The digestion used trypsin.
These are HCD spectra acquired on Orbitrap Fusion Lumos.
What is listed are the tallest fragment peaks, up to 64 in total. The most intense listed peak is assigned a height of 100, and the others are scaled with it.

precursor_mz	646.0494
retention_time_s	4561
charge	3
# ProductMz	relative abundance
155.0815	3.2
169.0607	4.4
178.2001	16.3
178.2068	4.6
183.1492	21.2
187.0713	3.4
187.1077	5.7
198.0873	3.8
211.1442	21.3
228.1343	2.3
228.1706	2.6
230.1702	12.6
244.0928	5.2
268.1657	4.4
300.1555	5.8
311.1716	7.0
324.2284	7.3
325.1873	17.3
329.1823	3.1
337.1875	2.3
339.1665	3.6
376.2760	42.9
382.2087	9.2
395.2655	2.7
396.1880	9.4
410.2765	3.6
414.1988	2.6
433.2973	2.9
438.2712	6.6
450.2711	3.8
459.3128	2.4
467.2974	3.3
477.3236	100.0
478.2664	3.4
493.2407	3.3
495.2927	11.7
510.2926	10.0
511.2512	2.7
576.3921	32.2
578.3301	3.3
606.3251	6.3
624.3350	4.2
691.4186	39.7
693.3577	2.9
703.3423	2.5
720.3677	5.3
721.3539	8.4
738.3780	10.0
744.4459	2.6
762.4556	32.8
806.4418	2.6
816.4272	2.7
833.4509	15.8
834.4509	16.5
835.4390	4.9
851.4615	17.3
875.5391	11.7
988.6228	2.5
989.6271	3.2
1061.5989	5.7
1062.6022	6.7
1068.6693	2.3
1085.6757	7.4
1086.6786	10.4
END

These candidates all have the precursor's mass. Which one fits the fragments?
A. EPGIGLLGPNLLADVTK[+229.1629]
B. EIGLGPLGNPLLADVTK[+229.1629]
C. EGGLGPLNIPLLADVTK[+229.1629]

It is C, EGGLGPLNIPLLADVTK[+229.1629].

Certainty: secure, 99%
Annotated peaks:
int GP	155.0815
b2-H2O+	169.0607
int PL-CO	183.1492
b2+	187.0713
int PL	211.1442
int LN	228.1343
tag ion	230.1702
b3+	244.0928
int LGP	268.1657
int LAD	300.1555
int IPL	324.2284
int PLN	325.1873
b4-H2O+	339.1665
y1+	376.2760
int GPLN	382.2087
int PLLA	395.2655
b5-H2O+	396.1880
b5+	414.1988
y6++	438.2712
y2-H2O+	459.3128
y2+	477.3236
b6-H2O+	493.2407
int PLLAD	510.2926
b6+	511.2512
y3+	576.3921
b7-H2O+	606.3251
b7+	624.3350
y4+	691.4186
b8-H2O+	720.3677
b8-NH3+	721.3539
b8+	738.3780
y5-H2O+	744.4459
y5+	762.4556
b9-H2O+	833.4509
b9-H2O+ iso1	834.4509
b9+	851.4615
y6+	875.5391
y7+	988.6228
b11+	1061.5989
b11+ iso1	1062.6022
y8+	1085.6757